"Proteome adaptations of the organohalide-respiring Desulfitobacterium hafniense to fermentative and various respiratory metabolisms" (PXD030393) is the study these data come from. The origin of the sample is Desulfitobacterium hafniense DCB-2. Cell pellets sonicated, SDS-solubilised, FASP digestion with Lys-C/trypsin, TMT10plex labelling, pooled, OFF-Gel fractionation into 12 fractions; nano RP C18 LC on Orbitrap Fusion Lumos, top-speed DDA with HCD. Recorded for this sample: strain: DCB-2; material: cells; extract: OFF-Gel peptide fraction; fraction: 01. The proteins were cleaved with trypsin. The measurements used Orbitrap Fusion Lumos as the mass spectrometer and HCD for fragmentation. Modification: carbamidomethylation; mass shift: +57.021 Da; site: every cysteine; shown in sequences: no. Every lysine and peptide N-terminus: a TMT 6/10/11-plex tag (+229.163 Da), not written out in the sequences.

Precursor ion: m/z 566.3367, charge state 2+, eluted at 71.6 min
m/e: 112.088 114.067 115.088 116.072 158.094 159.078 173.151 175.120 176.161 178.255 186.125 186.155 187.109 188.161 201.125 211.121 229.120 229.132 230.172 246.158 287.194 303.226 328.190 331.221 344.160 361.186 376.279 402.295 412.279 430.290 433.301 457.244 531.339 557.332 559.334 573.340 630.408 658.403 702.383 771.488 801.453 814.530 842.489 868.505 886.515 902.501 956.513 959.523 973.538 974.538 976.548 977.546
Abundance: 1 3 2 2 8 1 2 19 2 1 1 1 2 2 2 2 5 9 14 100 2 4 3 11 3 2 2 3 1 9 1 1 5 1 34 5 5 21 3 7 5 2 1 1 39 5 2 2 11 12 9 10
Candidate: TVEVLDAR
Estimated probability: 99%
Competing matches: n/a
Calculated mass: 1130.6498 Da; Bond coverage: 7 of 7; Source protein: Golgi phosphoprotein 3 (Dhaf_0784, B8FWW2); Neutral mass: 1130.659 Da; Order not shown by the fragments: none
Labelled peaks: 175.120 = y1 | 246.158 = y2 | 361.186 = y3 | 573.340 = y5 | 702.383 = y6 | 801.453 = y7 | 331.221 = b1 | 430.290 = b2 | 559.334 = b3 | 658.403 = b4 | 771.488 = b5 | 886.515 = b6 | 158.094 = y1-NH3 | 229.132 = y2-NH3 | 344.160 = y3-NH3 | 457.244 = y4-NH3 | 412.279 = b2-H2O | 868.505 = b6-H2O | 303.226 = a1 | 402.295 = a2 | 531.339 = a3 | 630.408 = a4 | 557.332 = parent-H2O²⁺ | 201.125 = int(VE-CO) | 229.120 = int(VE) | 328.190 = int(VEV) | 112.088 = imm(R-NH3) | 230.172 = whole tag